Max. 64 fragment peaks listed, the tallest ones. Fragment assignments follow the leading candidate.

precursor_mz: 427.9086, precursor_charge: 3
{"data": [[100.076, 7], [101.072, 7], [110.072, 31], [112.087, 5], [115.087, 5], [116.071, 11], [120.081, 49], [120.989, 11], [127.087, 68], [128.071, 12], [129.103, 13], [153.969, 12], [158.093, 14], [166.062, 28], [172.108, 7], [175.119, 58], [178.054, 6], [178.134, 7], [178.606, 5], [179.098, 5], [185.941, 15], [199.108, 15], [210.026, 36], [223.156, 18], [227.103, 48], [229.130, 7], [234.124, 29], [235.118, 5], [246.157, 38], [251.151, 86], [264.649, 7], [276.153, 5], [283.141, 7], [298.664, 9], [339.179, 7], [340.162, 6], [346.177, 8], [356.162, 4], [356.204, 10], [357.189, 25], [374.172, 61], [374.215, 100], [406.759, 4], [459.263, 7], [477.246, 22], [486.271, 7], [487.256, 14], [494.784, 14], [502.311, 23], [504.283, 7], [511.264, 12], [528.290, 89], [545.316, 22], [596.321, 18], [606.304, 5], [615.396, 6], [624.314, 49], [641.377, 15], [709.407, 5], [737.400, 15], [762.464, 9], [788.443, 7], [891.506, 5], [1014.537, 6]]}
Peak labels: 374.215 = y3; 528.290 = y4-NH3; 251.151 = b2; 374.172 = internal-PEF; 175.119 = y1; 624.314 = b5; 120.081 = immonium F; 227.103 = internal-PE; 246.157 = y2; 110.072 = immonium H; 357.189 = y3-NH3; 545.316 = y4; 477.246 = b4; 223.156 = a2; 596.321 = a5; 737.400 = b6; 641.377 = y5-NH3; 199.108 = internal-PE-CO; 158.093 = y1-NH3; 487.256 = internal-PEFL; 356.204 = y3-H2O; 264.649 = y4-NH3++; 788.443 = y6-NH3; 229.130 = y2-NH3; 101.072 = immonium Q; 1014.537 = y8-NH3; 235.118 = internal-HP; 709.407 = a6; 606.304 = b5-H2O; 112.087 = immonium R-NH3; 179.098 = y3-NH3++; 356.162 = internal-PEF-H2O
Assignment: LHPEFLK(+43.01)QAR
Confidence: 90%
Modifications: carbamylation on K7 | Chemical formula: C58H92N18O15 | Monoisotopic mass: 1280.6990 Da | Precursor mass error: +3.9 ppm | Cleavages seen: 7 of 9 | Source protein: Vitamin B12-dependent ribonucleotide reductase (nrdZ, A0A0S4KWR8) | Location: 463-472

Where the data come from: The sample is from Candidatus Nitrospira inopinata. The peptides come from proteins digested with trypsin. Run on Q Exactive HF, fragmented with HCD.